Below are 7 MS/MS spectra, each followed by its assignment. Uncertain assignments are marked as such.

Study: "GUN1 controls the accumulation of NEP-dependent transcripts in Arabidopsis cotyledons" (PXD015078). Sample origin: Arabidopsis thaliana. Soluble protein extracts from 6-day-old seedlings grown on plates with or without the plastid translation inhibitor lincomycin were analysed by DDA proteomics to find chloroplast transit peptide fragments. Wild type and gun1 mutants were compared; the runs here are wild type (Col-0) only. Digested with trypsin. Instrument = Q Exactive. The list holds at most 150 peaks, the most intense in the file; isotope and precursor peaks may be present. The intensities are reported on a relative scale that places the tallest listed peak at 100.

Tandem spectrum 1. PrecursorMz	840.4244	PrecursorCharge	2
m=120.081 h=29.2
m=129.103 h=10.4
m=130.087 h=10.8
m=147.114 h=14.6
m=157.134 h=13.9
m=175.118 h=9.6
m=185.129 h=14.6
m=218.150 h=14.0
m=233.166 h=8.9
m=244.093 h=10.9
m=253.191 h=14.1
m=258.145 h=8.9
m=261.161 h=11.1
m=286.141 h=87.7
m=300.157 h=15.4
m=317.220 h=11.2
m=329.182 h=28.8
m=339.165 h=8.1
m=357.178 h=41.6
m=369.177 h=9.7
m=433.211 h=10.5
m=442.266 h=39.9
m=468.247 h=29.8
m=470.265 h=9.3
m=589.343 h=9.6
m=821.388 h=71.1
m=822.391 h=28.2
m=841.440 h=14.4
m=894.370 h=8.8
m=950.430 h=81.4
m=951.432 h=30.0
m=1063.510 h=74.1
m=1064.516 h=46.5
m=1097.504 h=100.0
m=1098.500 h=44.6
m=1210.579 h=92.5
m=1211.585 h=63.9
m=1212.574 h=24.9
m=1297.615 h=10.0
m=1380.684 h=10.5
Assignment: LADGLFLESC[Carbamidomethyl]QEVAK (0.99)
Modified residues: carbamidomethylation on C10 | Formula: C73H118N18O25S | Monoisotopic mass: 1678.8236 Da | Precursor mass error: +6.3 ppm | Matched intensity: 76% | Order not fixed by the main ion series: L1-A2, S9-E12
Peak annotations: 120.081 = immonium F, 129.103 = y1-H2O, 130.087 = y1-NH3, 147.114 = y1, 157.134 = a2, 185.129 = b2, 218.150 = y2, 233.166 = internal LF-CO, 244.093 = internal ADG, 261.161 = internal LF, 286.141 = internal DGL, 300.157 = b3, 317.220 = y3, 329.182 = a4, 339.165 = b4-H2O, 357.178 = b4, 433.211 = internal DGLF, 442.266 = a5, 470.265 = b5, 821.388 = y7, 822.391 = y7 M+1, 950.430 = y8, 951.432 = y8 M+1, 1063.510 = y9, 1064.516 = y9 M+1, 1210.579 = y10, 1211.585 = y10 M+1, 1380.684 = y12

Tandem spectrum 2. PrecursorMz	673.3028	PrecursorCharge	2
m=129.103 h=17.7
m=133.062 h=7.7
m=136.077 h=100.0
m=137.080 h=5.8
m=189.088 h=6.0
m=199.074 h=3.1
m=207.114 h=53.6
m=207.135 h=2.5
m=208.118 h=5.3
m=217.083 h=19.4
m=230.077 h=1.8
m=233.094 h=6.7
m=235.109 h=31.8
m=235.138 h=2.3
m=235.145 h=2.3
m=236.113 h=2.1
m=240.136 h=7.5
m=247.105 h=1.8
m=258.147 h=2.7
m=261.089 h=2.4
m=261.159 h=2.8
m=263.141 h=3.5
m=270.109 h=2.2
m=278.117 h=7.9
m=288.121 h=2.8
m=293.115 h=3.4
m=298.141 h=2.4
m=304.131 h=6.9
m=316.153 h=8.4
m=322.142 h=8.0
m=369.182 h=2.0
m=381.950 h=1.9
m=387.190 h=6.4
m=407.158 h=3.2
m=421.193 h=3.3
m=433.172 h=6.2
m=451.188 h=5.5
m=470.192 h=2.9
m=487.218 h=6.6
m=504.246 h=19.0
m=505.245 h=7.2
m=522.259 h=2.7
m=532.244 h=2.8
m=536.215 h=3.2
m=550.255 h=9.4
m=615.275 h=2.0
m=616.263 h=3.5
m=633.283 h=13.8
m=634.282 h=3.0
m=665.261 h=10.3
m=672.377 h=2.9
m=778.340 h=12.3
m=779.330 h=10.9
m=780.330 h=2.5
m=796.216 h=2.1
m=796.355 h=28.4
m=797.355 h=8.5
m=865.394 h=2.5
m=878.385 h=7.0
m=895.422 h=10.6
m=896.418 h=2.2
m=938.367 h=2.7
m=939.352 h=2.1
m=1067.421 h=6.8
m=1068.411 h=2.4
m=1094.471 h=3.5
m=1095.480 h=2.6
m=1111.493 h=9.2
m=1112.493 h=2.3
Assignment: YASEVYEKENN (0.99)
Modified residues: none | Formula: C58H84N14O23 | Monoisotopic mass: 1344.5834 Da | Precursor mass error: +5.7 ppm | Matched intensity: 84% | Order not fixed by the main ion series: Y1-A2, K8-E9
Peak annotations: 133.062 = y1, 136.077 = immonium Y, 137.080 = immonium Y M+1, 189.088 = internal SE-CO, 199.074 = internal SE-H2O, 207.114 = a2, 208.118 = a2 M+1, 217.083 = internal SE, 230.077 = y2-NH3, 235.109 = b2, 235.145 = internal VY-CO, 236.113 = b2 M+1, 240.136 = internal EK-H2O, 247.105 = y2, 258.147 = internal EK, 263.141 = internal VY, 270.109 = internal ASE-H2O, 288.121 = internal ASE, 293.115 = internal YE, 298.141 = internal SEV-H2O, 304.131 = b3-H2O, 316.153 = internal SEV, 322.142 = b3, 369.182 = internal EKE-H2O, 387.190 = internal EKE, 433.172 = b4-H2O, 451.188 = b4, 487.218 = y4-NH3, 504.246 = y4, 505.245 = y4 M+1, 522.259 = a5, 532.244 = b5-H2O, 550.255 = b5, 615.275 = y5-H2O, 616.263 = y5-NH3, 633.283 = y5, 634.282 = y5 M+1, 778.340 = y6-H2O, 779.330 = y6-NH3, 780.330 = y6-NH3 M+1, 796.355 = y6, 797.355 = y6 M+1, 878.385 = y7-NH3, 895.422 = y7, 896.418 = y7 M+1, 1094.471 = y9-NH3, 1095.480 = y9-NH3 M+1, 1111.493 = y9, 1112.493 = y9 M+1

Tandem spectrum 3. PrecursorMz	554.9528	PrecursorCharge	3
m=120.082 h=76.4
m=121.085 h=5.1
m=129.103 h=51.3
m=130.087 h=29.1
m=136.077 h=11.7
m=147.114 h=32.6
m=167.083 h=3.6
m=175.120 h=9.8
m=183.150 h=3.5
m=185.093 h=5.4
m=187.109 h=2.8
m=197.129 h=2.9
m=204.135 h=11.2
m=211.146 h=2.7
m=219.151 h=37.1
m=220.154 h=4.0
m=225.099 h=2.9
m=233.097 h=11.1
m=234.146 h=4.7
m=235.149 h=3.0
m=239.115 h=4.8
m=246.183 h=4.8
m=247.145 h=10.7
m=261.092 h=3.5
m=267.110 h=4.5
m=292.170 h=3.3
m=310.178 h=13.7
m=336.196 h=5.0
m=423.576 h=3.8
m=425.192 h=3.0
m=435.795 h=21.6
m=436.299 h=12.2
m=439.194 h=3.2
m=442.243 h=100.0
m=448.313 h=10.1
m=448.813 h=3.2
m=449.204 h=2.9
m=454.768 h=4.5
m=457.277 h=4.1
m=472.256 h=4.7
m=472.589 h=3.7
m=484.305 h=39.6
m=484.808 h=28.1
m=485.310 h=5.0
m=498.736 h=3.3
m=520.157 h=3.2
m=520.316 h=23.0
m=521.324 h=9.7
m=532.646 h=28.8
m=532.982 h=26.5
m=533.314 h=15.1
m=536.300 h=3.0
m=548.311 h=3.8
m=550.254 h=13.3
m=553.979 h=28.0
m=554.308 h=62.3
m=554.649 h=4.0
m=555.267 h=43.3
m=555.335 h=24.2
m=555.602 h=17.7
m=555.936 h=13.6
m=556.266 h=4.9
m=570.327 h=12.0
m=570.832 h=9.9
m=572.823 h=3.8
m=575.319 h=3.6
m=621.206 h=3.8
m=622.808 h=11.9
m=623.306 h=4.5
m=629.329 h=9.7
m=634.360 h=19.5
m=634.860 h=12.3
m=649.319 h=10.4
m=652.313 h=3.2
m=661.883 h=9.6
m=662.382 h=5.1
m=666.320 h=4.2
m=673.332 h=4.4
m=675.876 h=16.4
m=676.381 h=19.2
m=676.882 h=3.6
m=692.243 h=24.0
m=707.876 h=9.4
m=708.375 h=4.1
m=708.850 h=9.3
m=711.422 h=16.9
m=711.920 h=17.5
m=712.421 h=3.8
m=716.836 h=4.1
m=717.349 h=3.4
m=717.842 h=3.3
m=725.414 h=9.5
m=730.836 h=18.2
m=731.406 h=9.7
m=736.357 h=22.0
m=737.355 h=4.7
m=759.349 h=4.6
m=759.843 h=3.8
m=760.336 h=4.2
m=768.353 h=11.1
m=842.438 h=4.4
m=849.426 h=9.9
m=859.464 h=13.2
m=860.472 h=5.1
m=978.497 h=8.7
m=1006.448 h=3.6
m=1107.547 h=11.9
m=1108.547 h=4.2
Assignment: FVATHESYAHPIYK (0.99)
Modified residues: none | Formula: C79H111N19O21 | Monoisotopic mass: 1661.8202 Da | Precursor mass error: +9.8 ppm | Matched intensity: 27% | Order not fixed by the main ion series: F1-V2, S7-A9, P11-I12
Peak annotations: 120.082 = immonium F, 121.085 = immonium F M+1, 129.103 = y1-H2O, 130.087 = y1-NH3, 136.077 = immonium Y, 147.114 = y1, 219.151 = a2, 220.154 = a2 M+1, 247.145 = b2, 310.178 = y2, 439.194 = internal ATHE, 520.316 = y4, 521.324 = y4 M+1, 622.808 = y10++, 623.306 = y10++ M+1, 673.332 = y11++, 708.850 = y12++, 978.497 = y8, 1006.448 = b9, 1107.547 = y9, 1108.547 = y9 M+1

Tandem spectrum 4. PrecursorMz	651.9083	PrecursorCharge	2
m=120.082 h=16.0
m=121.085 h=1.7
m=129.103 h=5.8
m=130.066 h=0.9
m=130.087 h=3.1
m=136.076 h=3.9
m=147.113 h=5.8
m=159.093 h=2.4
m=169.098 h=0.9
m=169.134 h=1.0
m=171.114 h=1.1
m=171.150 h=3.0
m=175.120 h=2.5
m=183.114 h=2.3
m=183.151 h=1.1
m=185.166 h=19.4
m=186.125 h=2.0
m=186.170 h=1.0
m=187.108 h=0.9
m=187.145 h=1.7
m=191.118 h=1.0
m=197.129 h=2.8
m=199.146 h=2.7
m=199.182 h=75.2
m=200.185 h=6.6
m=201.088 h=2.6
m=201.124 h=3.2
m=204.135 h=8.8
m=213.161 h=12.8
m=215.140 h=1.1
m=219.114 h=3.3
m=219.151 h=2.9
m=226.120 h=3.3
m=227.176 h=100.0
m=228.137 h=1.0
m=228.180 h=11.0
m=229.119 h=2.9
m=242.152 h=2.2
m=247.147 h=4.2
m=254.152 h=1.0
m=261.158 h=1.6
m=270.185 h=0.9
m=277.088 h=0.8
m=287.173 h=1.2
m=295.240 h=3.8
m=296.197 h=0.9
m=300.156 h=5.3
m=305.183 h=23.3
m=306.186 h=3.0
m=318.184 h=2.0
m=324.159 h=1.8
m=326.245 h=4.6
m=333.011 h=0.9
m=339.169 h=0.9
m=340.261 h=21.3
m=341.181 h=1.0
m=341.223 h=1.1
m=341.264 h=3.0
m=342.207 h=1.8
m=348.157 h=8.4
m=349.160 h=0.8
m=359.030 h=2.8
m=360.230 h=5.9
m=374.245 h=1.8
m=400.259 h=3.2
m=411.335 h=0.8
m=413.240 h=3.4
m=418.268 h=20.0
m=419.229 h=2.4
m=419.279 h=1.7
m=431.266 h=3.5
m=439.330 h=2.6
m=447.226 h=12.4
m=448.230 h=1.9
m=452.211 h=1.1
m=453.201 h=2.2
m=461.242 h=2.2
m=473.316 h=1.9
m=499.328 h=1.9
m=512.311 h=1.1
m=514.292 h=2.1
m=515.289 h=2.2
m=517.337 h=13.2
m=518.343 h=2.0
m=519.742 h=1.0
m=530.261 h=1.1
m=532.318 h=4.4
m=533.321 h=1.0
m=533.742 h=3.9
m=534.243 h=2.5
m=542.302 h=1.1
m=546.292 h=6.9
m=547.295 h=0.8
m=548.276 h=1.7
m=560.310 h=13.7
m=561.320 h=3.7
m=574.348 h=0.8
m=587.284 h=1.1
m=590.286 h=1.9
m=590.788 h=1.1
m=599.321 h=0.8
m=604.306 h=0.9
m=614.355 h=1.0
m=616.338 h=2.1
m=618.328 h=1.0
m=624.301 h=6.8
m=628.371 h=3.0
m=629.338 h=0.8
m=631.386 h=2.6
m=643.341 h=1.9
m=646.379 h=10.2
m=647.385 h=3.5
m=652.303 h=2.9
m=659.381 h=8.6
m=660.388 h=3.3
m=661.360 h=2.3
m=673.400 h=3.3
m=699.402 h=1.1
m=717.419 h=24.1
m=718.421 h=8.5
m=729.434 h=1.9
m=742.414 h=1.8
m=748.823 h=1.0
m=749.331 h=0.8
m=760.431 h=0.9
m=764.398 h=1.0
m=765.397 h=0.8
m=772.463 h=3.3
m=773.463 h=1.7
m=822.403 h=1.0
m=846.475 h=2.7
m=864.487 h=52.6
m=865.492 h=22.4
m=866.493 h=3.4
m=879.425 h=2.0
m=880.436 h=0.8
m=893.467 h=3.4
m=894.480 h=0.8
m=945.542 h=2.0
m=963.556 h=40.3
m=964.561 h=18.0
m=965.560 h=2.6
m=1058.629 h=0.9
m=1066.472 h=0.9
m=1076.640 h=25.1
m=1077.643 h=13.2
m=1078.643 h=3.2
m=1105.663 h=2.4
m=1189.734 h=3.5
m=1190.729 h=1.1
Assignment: ILIVFAEVLTGK (0.99)
Modified residues: none | Formula: C63H107N13O16 | Monoisotopic mass: 1301.7959 Da | Precursor mass error: +4.7 ppm | Matched intensity: 80% | Order not fixed by the main ion series: none
Peak annotations: 120.082 = immonium F, 121.085 = immonium F M+1, 129.103 = y1-H2O, 130.087 = y1-NH3, 147.113 = y1, 185.166 = internal IV-CO, 186.125 = y2-H2O, 186.170 = internal IV-CO M+1, 187.108 = y2-NH3, 187.145 = internal LT-CO, 191.118 = internal FA-CO, 197.129 = internal LT-H2O, 199.182 = a2, 200.185 = a2 M+1, 201.088 = internal AE, 201.124 = internal EV-CO, 204.135 = y2, 213.161 = internal IV, 215.140 = internal LT, 219.114 = internal FA, 219.151 = internal VF-CO, 227.176 = b2, 228.180 = b2 M+1, 229.119 = internal EV, 247.147 = internal VF, 287.173 = y3-H2O, 300.156 = internal AEV, 305.183 = y3, 306.186 = y3 M+1, 318.184 = internal VFA, 326.245 = internal LIV, 340.261 = b3, 341.264 = b3 M+1, 342.207 = internal EVL, 348.157 = internal FAE, 349.160 = internal FAE M+1, 360.230 = internal IVF, 400.259 = y4-H2O, 411.335 = a4, 413.240 = internal AEVL, 418.268 = y4, 431.266 = internal IVFA, 439.330 = b4, 447.226 = internal VFAE, 448.230 = internal VFAE M+1, 473.316 = internal LIVF, 499.328 = y5-H2O, 517.337 = y5, 518.343 = y5 M+1, 628.371 = y6-H2O, 646.379 = y6, 647.385 = y6 M+1, 699.402 = y7-H2O, 717.419 = y7, 718.421 = y7 M+1, 846.475 = y8-H2O, 864.487 = y8, 865.492 = y8 M+1, 866.493 = y8 M+2, 945.542 = y9-H2O, 963.556 = y9, 964.561 = y9 M+1, 965.560 = y9 M+2, 1058.629 = y10-H2O, 1076.640 = y10, 1077.643 = y10 M+1, 1078.643 = y10 M+2, 1189.734 = y11, 1190.729 = y11 M+1

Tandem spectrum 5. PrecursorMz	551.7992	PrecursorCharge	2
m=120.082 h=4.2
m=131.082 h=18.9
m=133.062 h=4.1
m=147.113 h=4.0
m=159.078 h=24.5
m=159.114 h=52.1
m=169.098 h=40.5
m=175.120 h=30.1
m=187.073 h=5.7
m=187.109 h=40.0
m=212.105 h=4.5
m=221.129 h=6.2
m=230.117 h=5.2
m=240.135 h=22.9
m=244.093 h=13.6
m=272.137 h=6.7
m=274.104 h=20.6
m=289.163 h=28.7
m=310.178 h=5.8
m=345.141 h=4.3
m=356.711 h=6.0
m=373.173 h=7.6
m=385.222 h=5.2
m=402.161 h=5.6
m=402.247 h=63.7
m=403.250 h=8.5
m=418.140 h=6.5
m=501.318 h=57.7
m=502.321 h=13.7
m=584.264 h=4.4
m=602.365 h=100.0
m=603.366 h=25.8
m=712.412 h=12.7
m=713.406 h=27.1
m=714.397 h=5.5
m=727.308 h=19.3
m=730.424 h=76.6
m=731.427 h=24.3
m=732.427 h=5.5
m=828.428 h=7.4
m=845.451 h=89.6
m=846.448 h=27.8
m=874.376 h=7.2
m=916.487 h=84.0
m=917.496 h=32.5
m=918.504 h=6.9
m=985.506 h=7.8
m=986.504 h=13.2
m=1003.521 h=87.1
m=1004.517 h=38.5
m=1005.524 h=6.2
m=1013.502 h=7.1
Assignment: VSADQTVINR (0.99)
Modified residues: none | Formula: C45H79N15O17 | Monoisotopic mass: 1101.5778 Da | Precursor mass error: +5.4 ppm | Matched intensity: 90% | Order not fixed by the main ion series: none
Peak annotations: 131.082 = internal SA-CO, 159.078 = internal SA, 159.114 = a2, 169.098 = b2-H2O, 175.120 = y1, 187.073 = internal AD, 187.109 = b2, 240.135 = b3-H2O, 244.093 = internal DQ, 272.137 = y2-NH3, 274.104 = internal SAD, 289.163 = y2, 345.141 = internal DQT, 356.711 = y6-H2O++, 373.173 = b4, 385.222 = y3-NH3, 402.161 = internal SADQ, 402.247 = y3, 403.250 = y3 M+1, 501.318 = y4, 502.321 = y4 M+1, 584.264 = b6-H2O, 602.365 = y5, 603.366 = y5 M+1, 712.412 = y6-H2O, 730.424 = y6, 731.427 = y6 M+1, 732.427 = y6 M+2, 828.428 = y7-NH3, 845.451 = y7, 846.448 = y7 M+1, 916.487 = y8, 917.496 = y8 M+1, 918.504 = y8 M+2, 985.506 = y9-H2O, 1003.521 = y9, 1004.517 = y9 M+1, 1005.524 = y9 M+2

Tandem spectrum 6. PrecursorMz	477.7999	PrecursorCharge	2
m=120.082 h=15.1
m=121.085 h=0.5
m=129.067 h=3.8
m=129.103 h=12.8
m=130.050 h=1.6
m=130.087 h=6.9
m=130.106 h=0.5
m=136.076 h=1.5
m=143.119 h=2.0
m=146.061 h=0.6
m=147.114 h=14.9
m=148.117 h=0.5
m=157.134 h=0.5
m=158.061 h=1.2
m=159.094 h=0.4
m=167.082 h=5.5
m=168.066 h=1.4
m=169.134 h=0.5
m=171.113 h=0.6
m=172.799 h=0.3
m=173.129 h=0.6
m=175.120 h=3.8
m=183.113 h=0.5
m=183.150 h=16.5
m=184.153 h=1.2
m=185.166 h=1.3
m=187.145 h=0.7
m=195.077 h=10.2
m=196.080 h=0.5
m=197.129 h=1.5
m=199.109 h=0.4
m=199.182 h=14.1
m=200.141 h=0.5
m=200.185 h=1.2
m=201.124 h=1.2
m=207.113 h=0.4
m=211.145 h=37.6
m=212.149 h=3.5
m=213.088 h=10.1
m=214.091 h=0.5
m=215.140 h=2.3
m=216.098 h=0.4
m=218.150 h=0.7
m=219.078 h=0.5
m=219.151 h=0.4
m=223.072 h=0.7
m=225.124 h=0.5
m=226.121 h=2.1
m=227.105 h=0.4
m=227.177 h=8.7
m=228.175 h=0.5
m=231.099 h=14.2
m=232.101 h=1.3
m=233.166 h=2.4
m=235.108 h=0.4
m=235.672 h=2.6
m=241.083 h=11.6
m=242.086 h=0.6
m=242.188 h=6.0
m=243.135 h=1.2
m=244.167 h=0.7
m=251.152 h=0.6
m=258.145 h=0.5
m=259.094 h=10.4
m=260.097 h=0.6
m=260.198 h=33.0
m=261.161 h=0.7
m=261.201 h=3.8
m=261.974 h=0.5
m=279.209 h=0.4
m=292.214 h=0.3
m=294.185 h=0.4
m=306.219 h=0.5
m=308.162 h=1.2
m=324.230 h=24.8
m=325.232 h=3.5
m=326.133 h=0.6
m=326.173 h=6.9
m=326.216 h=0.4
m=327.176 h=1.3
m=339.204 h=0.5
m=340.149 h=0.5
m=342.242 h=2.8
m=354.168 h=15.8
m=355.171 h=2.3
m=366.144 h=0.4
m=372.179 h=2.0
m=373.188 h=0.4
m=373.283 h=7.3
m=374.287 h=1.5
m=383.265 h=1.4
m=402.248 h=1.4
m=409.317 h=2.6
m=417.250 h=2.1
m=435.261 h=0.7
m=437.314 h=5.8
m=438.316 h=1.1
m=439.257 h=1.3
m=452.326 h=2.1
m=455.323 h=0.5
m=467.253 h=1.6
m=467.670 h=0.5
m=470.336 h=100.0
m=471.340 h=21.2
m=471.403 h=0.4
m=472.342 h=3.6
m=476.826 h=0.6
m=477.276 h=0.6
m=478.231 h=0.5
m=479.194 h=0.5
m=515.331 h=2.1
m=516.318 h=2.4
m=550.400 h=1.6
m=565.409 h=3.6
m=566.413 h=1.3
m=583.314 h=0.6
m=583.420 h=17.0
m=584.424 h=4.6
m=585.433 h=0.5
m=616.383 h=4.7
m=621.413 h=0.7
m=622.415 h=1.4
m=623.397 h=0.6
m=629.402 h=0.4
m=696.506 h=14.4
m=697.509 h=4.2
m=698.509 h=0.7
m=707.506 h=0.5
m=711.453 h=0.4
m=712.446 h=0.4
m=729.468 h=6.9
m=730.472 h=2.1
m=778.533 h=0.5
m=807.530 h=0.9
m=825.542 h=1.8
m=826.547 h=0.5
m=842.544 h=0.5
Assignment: EELLPLLK (0.50); alternatively EELLPILK (0.50)
Peak annotations (top candidate): 129.103 = y1-H2O, 130.087 = y1-NH3, 130.106 = y1-H2O M+1, 147.114 = y1, 148.117 = y1 M+1, 183.150 = internal LP-CO, 184.153 = internal LP-CO M+1, 199.182 = internal LL-CO, 200.185 = internal LL-CO M+1, 211.145 = internal LP, 212.149 = internal LP M+1, 215.140 = internal EL-CO, 225.124 = internal EL-H2O, 227.177 = internal LL, 231.099 = a2, 232.101 = a2 M+1, 235.672 = y4++, 241.083 = b2-H2O, 242.086 = b2-H2O M+1, 242.188 = y2-H2O, 243.135 = internal EL, 259.094 = b2, 260.097 = b2 M+1, 260.198 = y2, 261.201 = y2 M+1, 292.214 = y5++, 324.230 = internal LLP, 325.232 = internal LLP M+1, 354.168 = b3-H2O, 355.171 = b3-H2O M+1, 372.179 = b3, 373.283 = y3, 374.287 = y3 M+1, 437.314 = internal LLPL, 438.316 = internal LLPL M+1, 452.326 = y4-H2O, 467.253 = b4-H2O, 470.336 = y4, 471.340 = y4 M+1, 472.342 = y4 M+2, 583.420 = y5, 584.424 = y5 M+1, 585.433 = y5 M+2, 696.506 = y6, 697.509 = y6 M+1, 698.509 = y6 M+2, 825.542 = y7, 826.547 = y7 M+1

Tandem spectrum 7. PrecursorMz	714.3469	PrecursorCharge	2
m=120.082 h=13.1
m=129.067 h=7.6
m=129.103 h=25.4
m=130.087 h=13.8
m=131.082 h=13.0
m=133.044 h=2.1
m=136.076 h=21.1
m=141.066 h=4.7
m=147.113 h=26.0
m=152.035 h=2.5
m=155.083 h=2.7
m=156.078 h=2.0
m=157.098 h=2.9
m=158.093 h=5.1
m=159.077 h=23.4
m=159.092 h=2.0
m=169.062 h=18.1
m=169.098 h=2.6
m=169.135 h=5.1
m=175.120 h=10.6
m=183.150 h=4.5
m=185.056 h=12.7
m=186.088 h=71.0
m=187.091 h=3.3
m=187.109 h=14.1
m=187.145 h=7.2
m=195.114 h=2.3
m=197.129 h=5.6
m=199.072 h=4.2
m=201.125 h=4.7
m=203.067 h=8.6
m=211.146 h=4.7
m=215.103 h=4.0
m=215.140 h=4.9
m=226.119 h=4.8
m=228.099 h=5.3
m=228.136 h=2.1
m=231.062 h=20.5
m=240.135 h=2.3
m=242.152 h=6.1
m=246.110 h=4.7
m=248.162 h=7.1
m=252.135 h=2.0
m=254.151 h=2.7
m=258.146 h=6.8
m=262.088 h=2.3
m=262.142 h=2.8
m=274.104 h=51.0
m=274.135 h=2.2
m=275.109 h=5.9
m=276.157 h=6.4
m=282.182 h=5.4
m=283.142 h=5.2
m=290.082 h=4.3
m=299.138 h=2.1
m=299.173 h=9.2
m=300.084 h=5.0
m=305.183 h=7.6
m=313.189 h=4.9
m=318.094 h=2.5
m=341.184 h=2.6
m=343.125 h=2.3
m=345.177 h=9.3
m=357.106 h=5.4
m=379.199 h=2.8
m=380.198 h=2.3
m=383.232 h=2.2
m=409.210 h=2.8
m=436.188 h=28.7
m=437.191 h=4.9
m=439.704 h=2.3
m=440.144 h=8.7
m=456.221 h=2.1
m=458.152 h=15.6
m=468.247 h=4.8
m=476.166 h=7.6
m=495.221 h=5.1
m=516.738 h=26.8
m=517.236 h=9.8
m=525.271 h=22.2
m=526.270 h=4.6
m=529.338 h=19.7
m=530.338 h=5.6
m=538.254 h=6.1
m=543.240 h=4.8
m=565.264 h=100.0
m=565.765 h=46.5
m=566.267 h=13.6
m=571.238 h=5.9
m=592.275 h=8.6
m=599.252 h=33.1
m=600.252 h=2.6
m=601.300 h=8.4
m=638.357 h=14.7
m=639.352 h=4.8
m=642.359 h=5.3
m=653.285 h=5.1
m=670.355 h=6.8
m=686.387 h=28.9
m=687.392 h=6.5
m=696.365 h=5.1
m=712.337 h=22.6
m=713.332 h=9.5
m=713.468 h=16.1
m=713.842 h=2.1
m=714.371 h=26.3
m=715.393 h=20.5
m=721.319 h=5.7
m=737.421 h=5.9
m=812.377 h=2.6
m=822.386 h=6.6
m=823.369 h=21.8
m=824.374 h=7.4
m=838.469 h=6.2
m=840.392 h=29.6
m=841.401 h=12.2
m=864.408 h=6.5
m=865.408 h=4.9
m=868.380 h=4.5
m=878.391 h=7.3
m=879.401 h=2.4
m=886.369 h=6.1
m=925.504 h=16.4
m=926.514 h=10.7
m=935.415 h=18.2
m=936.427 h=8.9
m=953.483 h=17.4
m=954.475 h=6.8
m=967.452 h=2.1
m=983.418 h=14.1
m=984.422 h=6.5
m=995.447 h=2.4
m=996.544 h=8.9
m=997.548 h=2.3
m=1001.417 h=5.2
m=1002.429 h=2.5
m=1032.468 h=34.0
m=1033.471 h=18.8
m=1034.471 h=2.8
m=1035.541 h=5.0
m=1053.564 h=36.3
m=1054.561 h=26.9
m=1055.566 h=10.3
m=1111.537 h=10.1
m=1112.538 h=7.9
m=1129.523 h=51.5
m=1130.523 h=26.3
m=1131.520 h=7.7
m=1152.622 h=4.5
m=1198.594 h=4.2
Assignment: GQLPPGPQDEFDK (0.99)
Modified residues: none | Formula: C63H94N16O22 | Monoisotopic mass: 1426.6729 Da | Precursor mass error: +4.5 ppm | Matched intensity: 36% | Order not fixed by the main ion series: G1-Q2, P7-Q8
Peak annotations: 120.082 = immonium F, 129.103 = y1-H2O, 130.087 = y1-NH3, 147.113 = y1, 158.093 = a2, 169.062 = b2-NH3, 186.088 = b2, 187.091 = b2 M+1, 252.135 = internal PPG, 262.142 = y2, 283.142 = internal GPQ, 299.173 = b3, 379.199 = b4-NH3, 409.210 = y3, 439.704 = y7++, 495.221 = internal PGPQD, 516.738 = y9++, 517.236 = y9++ M+1, 538.254 = y4, 565.264 = y10++, 565.765 = y10++ M+1, 566.267 = y10++ M+2, 592.275 = internal PPGPQD, 653.285 = y5, 878.391 = y7, 879.401 = y7 M+1, 935.415 = y8, 1032.468 = y9, 1033.471 = y9 M+1, 1034.471 = y9 M+2, 1129.523 = y10, 1130.523 = y10 M+1, 1131.520 = y10 M+2